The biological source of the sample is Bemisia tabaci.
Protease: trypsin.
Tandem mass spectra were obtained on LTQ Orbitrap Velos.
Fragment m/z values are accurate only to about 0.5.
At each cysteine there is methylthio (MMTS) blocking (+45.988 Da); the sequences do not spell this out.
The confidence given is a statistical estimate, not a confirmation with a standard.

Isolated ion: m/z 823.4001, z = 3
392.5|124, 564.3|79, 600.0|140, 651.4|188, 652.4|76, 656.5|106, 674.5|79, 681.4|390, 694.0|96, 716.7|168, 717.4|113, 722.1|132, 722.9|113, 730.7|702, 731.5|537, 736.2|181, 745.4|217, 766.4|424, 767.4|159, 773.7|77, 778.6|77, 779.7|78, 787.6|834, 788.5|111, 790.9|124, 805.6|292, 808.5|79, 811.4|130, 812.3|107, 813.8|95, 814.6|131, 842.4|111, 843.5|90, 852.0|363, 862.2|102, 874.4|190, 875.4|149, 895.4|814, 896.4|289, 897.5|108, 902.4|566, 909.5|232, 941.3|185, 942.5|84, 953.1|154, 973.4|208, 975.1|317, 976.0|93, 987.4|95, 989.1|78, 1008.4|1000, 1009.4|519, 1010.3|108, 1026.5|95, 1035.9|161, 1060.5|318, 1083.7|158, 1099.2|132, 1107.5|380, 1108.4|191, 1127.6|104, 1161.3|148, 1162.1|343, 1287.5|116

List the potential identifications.
FDEKPKPEQCLVLEDSFNGVK
How sure: 99%

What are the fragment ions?
564.3 (y5) | 651.4 (y6) | 652.4 (y6 isotope) | 681.4 (b11^2+) | 717.4 (a6) | 730.7 (b12^2+) | 745.4 (b6) | 766.4 (y7) | 767.4 (y7 isotope) | 778.6 (b13-18^2+) | 787.6 (b13^2+) | 813.8 (y14^2+) | 842.4 (b7) | 852.0 (b14^2+) | 862.2 (y15^2+) | 895.4 (y8) | 896.4 (y8 isotope) | 909.5 (b15^2+) | 953.1 (b16^2+) | 975.1 (y17^2+) | 1008.4 (y9) | 1009.4 (y9 isotope) | 1026.5 (b17^2+) | 1083.7 (b18^2+) | 1107.5 (y10) | 1108.4 (y10 isotope) | 1161.3 (y20^2+)